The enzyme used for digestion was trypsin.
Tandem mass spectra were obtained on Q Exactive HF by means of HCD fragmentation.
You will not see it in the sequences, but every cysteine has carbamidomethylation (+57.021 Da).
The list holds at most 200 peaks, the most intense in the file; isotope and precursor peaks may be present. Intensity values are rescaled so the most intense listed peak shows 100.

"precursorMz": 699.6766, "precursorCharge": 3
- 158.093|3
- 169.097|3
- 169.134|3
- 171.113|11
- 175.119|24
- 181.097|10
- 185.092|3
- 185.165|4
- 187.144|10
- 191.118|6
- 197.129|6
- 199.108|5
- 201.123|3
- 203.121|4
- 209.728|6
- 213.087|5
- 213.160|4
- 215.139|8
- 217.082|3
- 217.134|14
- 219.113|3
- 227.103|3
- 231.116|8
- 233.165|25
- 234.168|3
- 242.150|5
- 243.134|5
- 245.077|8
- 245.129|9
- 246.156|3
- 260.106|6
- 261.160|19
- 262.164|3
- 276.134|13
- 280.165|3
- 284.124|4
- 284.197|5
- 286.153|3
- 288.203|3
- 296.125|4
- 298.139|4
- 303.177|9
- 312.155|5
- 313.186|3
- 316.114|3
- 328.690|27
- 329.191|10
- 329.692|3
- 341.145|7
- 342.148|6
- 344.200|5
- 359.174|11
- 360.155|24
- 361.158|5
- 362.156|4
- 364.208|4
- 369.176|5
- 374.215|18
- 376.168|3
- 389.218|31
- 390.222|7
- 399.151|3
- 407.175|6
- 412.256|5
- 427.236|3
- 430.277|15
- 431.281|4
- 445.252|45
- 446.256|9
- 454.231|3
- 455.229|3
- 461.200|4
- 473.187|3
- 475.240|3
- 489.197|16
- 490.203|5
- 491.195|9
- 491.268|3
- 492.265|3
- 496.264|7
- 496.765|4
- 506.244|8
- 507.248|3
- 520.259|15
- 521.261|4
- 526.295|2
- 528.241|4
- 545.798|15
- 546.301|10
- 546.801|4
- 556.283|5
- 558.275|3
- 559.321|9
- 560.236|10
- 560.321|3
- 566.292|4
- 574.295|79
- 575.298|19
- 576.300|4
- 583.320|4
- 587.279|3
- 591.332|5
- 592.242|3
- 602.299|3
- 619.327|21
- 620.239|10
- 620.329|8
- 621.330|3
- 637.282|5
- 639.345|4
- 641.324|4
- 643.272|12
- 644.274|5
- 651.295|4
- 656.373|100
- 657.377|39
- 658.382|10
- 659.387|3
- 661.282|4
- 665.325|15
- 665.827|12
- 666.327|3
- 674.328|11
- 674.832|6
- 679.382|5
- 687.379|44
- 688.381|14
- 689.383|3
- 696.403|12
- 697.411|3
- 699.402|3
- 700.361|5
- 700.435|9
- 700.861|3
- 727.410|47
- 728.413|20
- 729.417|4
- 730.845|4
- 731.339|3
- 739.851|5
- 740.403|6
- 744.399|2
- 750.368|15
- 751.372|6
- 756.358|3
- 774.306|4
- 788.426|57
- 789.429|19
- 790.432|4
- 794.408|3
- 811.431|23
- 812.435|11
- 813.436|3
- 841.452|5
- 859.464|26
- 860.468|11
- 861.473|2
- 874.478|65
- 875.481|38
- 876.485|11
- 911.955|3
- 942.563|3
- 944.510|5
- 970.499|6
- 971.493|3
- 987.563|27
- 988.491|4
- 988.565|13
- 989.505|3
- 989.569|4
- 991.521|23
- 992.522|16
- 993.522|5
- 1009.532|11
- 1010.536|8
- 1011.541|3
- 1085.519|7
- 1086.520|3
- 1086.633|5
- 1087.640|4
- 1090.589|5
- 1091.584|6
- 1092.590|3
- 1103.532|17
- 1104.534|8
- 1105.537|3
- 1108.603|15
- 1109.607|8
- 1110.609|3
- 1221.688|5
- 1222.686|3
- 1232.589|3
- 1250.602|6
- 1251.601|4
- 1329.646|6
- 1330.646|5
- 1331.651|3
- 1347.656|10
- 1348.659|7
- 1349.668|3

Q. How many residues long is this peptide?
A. Number of residues: 18.

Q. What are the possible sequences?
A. IFQMVMPFDEATLEAAQR
Match probability: 99%
Also possible: none found

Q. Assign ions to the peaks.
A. y1-NH3 158.093 | y1 175.119 | internal TL-CO 187.144 | internal TL-H2O 197.129 | internal MV-CO 203.121 | internal TL 215.139 | internal DE-CO 217.082 | internal PF-CO 217.134 | internal MV 231.116 | a2 233.165 | a2 isotope 234.168 | internal LE 243.134 | internal DE 245.077 | internal PF 245.129 | internal QM 260.106 | b2 261.160 | b2 isotope 262.164 | internal FQ 276.134 | y2-NH3 286.153 | y2 303.177 | internal DEA 316.114 | internal QMV 359.174 | internal PFD 360.155 | internal PFD isotope 361.158 | internal MVM 362.156 | y3 374.215 | internal MPF 376.168 | b3 389.218 | b3 isotope 390.222 | internal FQM 407.175 | y4 445.252 | y4 isotope 446.256 | internal VMPF 475.240 | internal PFDE 489.197 | internal PFDE isotope 490.203 | internal MPFD 491.195 | a4 492.265 | internal FQMV 506.244 | internal FQMV isotope 507.248 | b4 520.259 | b4 isotope 521.261 | y5-H2O 556.283 | internal PFDEA 560.236 | y5 574.295 | y5 isotope 575.298 | y5 2nd isotope 576.300 | a5 591.332 | b5-NH3 602.299 | b5 619.327 | b5 isotope 620.329 | b5 2nd isotope 621.330 | internal PFDEAT 661.282 | y12-H2O²⁺ 665.325 | y12-H2O²⁺ isotope 665.827 | y12-H2O²⁺ 2nd isotope 666.327 | y12²⁺ 674.328 | y12²⁺ isotope 674.832 | y6 687.379 | y6 isotope 688.381 | y6 2nd isotope 689.383 | y13-H2O²⁺ 730.845 | y13²⁺ 739.851 | b6 750.368 | b6 isotope 751.372 | y7 788.426 | y7 isotope 789.429 | y7 2nd isotope 790.432 | y8-H2O 841.452 | y8 859.464 | y8 isotope 860.468 | y8 2nd isotope 861.473 | y9-H2O 970.499 | y10-H2O 1085.519 | y10-H2O isotope 1086.520 | y10 1103.532 | y10 isotope 1104.534 | y10 2nd isotope 1105.537 | y11-H2O 1232.589 | y11 1250.602 | y11 isotope 1251.601 | y12-H2O 1329.646 | y12-H2O isotope 1330.646 | y12-H2O 2nd isotope 1331.651 | y12 1347.656 | y12 isotope 1348.659 | y12 2nd isotope 1349.668
Further peaks fit a co-eluting peptide: VALQGNIDPTVLFAPEAAIR [z=3] - b2 171.113 | b3 284.197 | y2 288.203 | b4 412.256 | y4 430.277 | y5 559.321 | b6 583.320 | y6 656.373 | b7 696.403 | y7 727.410 | b8 811.431 | y8 874.478 | y9 987.563 | b10 1009.532 | y10 1086.633 | b11 1108.603 | b12 1221.688